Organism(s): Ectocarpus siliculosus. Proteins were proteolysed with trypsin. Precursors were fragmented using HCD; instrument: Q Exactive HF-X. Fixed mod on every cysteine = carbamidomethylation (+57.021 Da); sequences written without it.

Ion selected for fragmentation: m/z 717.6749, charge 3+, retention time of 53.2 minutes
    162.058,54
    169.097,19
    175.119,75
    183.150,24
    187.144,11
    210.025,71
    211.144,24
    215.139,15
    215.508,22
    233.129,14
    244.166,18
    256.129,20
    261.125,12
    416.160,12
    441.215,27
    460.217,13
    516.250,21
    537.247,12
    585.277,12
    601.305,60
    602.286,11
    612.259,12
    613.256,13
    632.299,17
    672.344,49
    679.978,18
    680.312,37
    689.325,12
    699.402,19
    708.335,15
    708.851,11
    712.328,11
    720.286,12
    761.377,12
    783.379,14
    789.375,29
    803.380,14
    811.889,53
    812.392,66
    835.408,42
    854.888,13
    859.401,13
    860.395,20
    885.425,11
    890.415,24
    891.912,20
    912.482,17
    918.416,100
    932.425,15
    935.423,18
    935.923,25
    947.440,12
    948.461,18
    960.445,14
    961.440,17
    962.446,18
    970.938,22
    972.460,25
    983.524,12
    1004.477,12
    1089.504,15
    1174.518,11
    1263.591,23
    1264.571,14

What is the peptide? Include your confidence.
LPASCPYVGSFHYAPSAGNR (0.99)

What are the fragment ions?
175.119 [y1], 183.150 [a2], 211.144 [b2], 256.129 [int(PAS)], 416.160 [int(PASC)], 601.305 [y6], 632.299 [y12^2], 672.344 [y7], 679.978 [y19^3], 680.312 [y19^3 iso1], 803.380 [y15-NH3^2], 811.889 [y15^2], 812.392 [y15^2 iso1], 835.408 [y8], 891.912 [y16^2], 935.423 [y17^2], 935.923 [y17^2 iso1], 970.938 [y18^2], 972.460 [y9], 1263.591 [y12]